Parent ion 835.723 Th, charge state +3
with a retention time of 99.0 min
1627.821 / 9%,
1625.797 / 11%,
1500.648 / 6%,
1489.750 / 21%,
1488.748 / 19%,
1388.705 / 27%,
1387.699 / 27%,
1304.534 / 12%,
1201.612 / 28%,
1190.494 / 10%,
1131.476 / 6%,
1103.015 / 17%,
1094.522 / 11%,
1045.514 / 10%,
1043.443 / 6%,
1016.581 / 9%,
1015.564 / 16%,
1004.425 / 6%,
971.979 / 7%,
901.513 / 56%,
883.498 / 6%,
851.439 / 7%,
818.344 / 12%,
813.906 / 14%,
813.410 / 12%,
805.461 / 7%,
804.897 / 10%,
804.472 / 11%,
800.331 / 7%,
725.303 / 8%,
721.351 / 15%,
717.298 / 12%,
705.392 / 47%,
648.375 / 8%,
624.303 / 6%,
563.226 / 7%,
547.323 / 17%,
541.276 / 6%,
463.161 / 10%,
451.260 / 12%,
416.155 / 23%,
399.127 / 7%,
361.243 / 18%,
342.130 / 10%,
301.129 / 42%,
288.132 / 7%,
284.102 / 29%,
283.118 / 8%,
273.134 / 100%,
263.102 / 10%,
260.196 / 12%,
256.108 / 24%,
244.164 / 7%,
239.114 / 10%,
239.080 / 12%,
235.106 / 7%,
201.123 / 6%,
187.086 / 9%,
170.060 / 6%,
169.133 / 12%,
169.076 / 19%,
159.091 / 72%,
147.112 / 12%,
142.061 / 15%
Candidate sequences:
1. NWDFMSVHTWGENPVGTWTLK, probability 0.98
PTMs: none
Monoisotopic mass: 2504.1583 Da
Backbone bonds with an ion: 16 of 20
Source protein: Neuroendocrine convertase 1 (Pcsk1, P28840)
Residues: 550-570
Taxon: Rattus norvegicus
Ions assigned: y1 = 147.112; imm W = 159.091; DF-CO internal = 235.106; HT internal = 239.114; y2 = 260.196; DF internal = 263.102; a2 = 273.134; b2-H2O = 283.118; b2-NH3 = 284.102; TW internal = 288.132; b2 = 301.129; y3 = 361.243; b3-NH3 = 399.127; b3 = 416.155; y8^2 = 451.260; PVGTW internal = 541.276; y4 = 547.323; b4 = 563.226; y5 = 648.375; y6 = 705.392; y7 = 804.472; y14-NH3^2 = 804.897; y14^2 = 813.410; y14^2 13C = 813.906; y8-H2O = 883.498; y8 = 901.513; y17^2 = 971.979; y9 = 1015.564; y18^2 = 1045.514; y19-NH3^2 = 1094.522; y19^2 = 1103.015; y11 = 1201.612; b10 = 1304.534; y12 = 1387.699; y12 13C = 1388.705; y13 = 1488.748; y13 13C = 1489.750; y14 = 1625.797

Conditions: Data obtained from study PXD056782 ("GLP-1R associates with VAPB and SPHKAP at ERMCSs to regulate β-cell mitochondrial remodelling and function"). The sample originates from Rattus norvegicus. Conditions of this sample: material: beta cell line (insulinoma cells); extract: anti-FLAG co-immunoprecipitate, on-bead tryptic digest. The sample was digested using trypsin. MS2 spectra: HCD, acquired on Q Exactive.